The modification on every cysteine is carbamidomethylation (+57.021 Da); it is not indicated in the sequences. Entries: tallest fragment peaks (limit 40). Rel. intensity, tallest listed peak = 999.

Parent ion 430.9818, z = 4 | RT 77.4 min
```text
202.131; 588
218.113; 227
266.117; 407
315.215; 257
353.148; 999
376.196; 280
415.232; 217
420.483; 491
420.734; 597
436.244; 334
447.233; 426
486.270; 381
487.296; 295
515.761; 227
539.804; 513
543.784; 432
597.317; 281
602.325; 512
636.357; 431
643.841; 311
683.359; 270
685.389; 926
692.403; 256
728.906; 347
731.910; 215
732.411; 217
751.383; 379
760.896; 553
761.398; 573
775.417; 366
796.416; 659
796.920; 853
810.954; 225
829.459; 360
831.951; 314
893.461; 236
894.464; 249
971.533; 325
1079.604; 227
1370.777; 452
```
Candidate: TM(+15.99)SLILHAADISHPAK
Confidence in the match: high
Could also be: none
Calculated monoisotopic mass: 1719.8978 Da
Precursor neutral mass: 1719.898 Da
Matched peaks: 202.131 (z_2), 266.117 (c_2), 353.148 (c_3), 376.196 (z_7++), 415.232 (c_7++), 436.244 (z_4), 447.233 (z_9++), 486.270 (c_9++), 515.761 (z_10++), 543.784 (c_10++), 636.357 (z_6), 643.841 (c_12++), 685.389 (z_13++), 692.403 (c_6), 728.906 (z_14++), 751.383 (z_7), 760.896 (c_14++), 761.398 (c_14++ iso1), 796.416 (c_15++), 796.920 (c_15++ iso1), 829.459 (c_7), 893.461 (z_9), 894.464 (z_9+H), 971.533 (c_9), 1370.777 (z_13+H)

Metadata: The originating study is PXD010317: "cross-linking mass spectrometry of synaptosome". The sample derives from Mus musculus. Proteolysis: trypsin. Instrument: LTQ Orbitrap Elite; fragmentation: ETD.